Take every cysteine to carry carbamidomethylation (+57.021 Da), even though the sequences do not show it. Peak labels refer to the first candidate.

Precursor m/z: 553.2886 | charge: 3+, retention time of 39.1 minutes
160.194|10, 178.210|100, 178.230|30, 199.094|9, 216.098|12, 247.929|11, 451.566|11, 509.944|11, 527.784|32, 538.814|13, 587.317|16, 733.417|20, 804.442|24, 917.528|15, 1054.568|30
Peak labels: 527.784 [y8(2+)]; 1054.568 [y8]; 587.317 [y5]; 216.098 [b2]
Best candidate: SQTSSIPQK[+114.0429]PQTNK (0.60)

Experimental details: The sample derives from Homo sapiens. Conditions of this sample: strain: HEK293T; material: cells; extract: K-ε-GG ubiquitin remnant peptide enrichment. Enzyme used for proteolysis: trypsin. Mass spectrometer Orbitrap Fusion Lumos, fragmentation HCD.